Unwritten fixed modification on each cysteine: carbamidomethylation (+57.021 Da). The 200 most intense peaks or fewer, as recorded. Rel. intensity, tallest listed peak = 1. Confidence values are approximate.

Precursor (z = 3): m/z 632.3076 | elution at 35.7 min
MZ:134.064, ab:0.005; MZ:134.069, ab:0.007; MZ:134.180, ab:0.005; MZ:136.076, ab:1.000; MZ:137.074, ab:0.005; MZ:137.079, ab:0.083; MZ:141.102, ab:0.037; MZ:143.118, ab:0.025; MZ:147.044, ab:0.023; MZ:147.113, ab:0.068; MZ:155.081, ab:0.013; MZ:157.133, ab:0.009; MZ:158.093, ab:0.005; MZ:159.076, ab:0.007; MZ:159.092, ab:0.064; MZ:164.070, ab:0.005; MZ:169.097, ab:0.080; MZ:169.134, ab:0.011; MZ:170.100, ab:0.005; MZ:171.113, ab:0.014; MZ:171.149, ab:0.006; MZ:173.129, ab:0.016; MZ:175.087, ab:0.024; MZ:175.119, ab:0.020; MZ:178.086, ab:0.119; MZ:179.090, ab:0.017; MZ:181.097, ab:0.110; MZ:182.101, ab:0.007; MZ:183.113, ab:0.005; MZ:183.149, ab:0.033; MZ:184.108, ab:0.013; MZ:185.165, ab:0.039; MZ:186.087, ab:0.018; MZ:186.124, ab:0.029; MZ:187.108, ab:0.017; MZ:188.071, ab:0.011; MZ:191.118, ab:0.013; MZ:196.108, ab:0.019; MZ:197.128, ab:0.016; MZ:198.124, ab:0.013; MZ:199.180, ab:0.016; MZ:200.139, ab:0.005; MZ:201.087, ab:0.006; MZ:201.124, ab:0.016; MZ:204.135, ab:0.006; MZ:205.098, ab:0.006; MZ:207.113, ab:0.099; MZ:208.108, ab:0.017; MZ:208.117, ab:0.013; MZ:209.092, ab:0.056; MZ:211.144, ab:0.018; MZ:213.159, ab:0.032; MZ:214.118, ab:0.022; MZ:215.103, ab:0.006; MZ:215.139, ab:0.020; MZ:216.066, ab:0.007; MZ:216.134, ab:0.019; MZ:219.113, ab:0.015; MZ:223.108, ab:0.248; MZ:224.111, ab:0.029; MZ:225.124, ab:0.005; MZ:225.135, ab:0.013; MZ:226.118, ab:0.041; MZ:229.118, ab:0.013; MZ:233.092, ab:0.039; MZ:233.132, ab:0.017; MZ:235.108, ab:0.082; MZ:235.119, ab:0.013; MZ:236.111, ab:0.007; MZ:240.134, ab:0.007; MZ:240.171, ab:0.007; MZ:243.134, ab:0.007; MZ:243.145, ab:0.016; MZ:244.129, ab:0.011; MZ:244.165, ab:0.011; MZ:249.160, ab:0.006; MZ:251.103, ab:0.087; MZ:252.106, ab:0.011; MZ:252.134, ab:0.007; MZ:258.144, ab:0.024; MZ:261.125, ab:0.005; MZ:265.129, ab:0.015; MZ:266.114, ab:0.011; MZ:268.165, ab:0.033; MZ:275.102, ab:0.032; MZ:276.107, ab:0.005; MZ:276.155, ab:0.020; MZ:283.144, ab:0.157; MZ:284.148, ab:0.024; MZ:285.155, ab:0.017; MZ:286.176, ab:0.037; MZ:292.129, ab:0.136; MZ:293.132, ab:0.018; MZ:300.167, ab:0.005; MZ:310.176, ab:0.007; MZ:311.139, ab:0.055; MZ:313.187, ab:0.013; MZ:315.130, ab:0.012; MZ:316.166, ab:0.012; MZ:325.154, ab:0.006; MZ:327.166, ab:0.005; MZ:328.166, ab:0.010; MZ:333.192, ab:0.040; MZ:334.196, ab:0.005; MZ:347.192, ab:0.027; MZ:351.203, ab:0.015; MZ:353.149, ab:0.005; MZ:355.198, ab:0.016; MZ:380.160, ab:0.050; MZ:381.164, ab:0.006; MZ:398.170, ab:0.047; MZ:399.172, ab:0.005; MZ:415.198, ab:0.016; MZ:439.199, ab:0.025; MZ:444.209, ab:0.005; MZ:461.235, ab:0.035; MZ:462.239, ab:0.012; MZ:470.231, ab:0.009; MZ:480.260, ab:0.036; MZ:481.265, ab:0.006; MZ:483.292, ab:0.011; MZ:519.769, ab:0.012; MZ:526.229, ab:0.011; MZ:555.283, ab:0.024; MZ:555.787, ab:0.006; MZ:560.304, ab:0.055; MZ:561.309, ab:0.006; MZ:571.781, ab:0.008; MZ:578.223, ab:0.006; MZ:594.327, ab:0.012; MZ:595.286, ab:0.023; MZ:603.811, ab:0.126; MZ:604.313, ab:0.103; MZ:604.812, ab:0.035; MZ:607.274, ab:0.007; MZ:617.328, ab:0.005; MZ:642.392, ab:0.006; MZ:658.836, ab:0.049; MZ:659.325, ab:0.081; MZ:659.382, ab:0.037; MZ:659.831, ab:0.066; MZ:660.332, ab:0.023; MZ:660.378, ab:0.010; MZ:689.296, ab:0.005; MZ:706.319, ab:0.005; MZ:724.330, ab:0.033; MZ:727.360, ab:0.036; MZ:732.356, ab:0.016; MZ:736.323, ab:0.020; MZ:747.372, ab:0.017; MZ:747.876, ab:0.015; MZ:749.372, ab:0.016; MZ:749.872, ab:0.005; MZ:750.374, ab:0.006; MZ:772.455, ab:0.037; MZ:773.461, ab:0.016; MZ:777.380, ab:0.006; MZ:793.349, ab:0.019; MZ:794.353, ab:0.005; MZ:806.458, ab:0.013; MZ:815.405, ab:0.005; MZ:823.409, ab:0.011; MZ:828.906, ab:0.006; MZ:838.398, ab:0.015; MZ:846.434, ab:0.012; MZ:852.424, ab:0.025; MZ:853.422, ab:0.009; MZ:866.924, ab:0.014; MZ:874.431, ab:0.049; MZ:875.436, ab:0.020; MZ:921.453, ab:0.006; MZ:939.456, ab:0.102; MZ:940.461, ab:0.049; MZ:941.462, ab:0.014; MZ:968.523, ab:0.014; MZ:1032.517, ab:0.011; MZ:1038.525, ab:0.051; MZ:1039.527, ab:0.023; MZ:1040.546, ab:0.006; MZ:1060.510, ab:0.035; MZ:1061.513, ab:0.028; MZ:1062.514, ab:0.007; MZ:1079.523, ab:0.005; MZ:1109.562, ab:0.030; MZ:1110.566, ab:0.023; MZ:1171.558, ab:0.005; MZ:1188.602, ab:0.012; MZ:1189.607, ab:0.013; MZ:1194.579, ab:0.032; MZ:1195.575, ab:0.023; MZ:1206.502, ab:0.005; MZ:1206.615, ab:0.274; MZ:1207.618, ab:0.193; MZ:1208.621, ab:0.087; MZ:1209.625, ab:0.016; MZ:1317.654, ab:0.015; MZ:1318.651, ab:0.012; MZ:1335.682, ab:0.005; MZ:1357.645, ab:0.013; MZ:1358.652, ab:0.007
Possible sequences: {"YSFYQPAVSKEDFWK": "99%"}
PTMs: none
Elemental formula: C92H123N19O25
Calculated monoisotopic mass: 1893.8938 Da
Share of listed intensity explained: 69%
Backbone bonds with an ion: 12 of 14
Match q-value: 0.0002
Measured neutral mass: 1893.901 Da
Order taken from the database: Y1-S2, Y4-Q5
Assignments: 147.11 [y(1)]; 333.19 [y(2)]; 480.26 [y(3)]; 595.29 [y(4)]; 724.33 [y(5)]; 852.42 [y(6)]; 939.46 [y(7)]; 470.23 [y(7)(2+)]; 1038.53 [y(8)]; 519.77 [y(8)(2+)]; 1109.56 [y(9)]; 555.28 [y(9)(2+)]; 1206.62 [y(10)]; 603.81 [y(10)(2+)]; 749.37 [y(12)(2+)]; 251.10 [b(2)]; 398.17 [b(3)]; 689.30 [b(5)]; 316.17 [y(2)-17]; 706.32 [y(5)-18]; 921.45 [y(7)-18]; 1188.60 [y(10)-18]; 1317.65 [y(11)-17]; 658.84 [y(11)-18(2+)]; 659.33 [y(11)-17(2+)]; 233.09 [b(2)-18]; 380.16 [b(3)-18]; 223.11 [a(2)]; 141.10 [int(PA-28)]; 143.12 [int(AV-28)]; 169.10 [int(PA)]; 171.11 [int(AV)]; 187.11 [int(VS)]; 198.12 [int(QP-28)]; 207.11 [int(SF-28)]; 216.13 [int(SK)]; 226.12 [int(QP)]; 235.11 [int(SF)]; 240.13 [int(KE-18)]; 258.14 [int(KE)]; 268.17 [int(PAV)]; 283.14 [int(FY-28)]; 292.13 [int(YQ)]; 311.14 [int(FY)]; 355.20 [int(PAVS)]; 439.20 [int(FYQ)]; 483.29 [int(PAVSK)]; 526.23 [int(SFYQ)]; 578.22 [int(EDFW)]; 136.08 [imm. Y]; 159.09 [imm. W]; 137.08 [imm. Y iso1]; 170.10 [int(PA) iso1]; 208.12 [int(SF-28) iso1]; 224.11 [a(2) iso1]; 236.11 [int(SF) iso1]; 252.11 [b(2) iso1]; 284.15 [int(FY-28) iso1]; 293.13 [int(YQ) iso1]; 334.20 [y(2) iso1]; 381.16 [b(3)-18 iso1]; 399.17 [b(3) iso1]; 481.27 [y(3) iso1]; 555.79 [y(9)(2+) iso1]; 604.31 [y(10)(2+) iso1]; 604.81 [y(10)(2+) iso2]; 659.83 [y(11)-17(2+) iso1]; 660.33 [y(11)-17(2+) iso2]; 749.87 [y(12)(2+) iso1]; 750.37 [y(12)(2+) iso2]; 853.42 [y(6) iso1]; 940.46 [y(7) iso1]; 941.46 [y(7) iso2]; 1039.53 [y(8) iso1]; 1110.57 [y(9) iso1]; 1189.61 [y(10)-18 iso1]; 1207.62 [y(10) iso1]; 1208.62 [y(10) iso2]; 1209.63 [y(10) iso3]; 1318.65 [y(11)-17 iso1]

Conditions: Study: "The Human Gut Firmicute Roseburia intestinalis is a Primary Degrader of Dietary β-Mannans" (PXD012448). The sample under study is from Roseburia intestinalis L1-82. Experimental condition: strain: L1-82; genome: PRJNA30005; medium: YCFA with 0.5% acetylated galactoglucomannan; time: mid-exponential phase. Proteolytic enzyme: trypsin. The instrument in this experiment was Q Exactive; ions were fragmented by HCD.